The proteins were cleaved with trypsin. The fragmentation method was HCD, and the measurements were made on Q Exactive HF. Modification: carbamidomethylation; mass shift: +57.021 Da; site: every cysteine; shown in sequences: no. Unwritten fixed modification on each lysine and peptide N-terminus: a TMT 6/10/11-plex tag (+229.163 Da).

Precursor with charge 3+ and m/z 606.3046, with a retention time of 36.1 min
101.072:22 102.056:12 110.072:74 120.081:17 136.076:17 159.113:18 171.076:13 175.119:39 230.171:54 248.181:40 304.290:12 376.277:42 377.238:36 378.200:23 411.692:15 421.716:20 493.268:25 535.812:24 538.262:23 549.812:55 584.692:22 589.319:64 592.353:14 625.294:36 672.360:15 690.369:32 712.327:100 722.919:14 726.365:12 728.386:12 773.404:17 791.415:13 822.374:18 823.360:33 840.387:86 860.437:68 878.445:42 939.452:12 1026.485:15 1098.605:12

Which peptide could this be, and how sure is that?
FPDTTSVQSSSFER - firm

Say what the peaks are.
imm. Q 101.07
imm. E 102.06
imm. F 120.08
y1 175.12
tag ion 230.17
b1 377.24
y7-H2O^2 411.69
y4 538.26
b3 589.32
y5 625.29
b4-H2O 672.36
b4 690.37
y6 712.33
b5-H2O 773.40
b5 791.42
y7-H2O 822.37
y7-NH3 823.36
y7 840.39
b6-H2O 860.44
b6 878.45
y8 939.45
y9 1026.49

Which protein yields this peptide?
SAFB-like transcription modulator (Sltm, A0A0G2K904), residues 779 to 792 (other genes whose proteins hold it: 2).

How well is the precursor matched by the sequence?
Error +4.3 ppm vs. calculated m/z 606.3020.

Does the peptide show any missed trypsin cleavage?
There are none.

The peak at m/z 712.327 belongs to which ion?
The ion y6 gives the peak at m/z 712.327; it corresponds to the last 6 residues (SSSFER), charge 1+.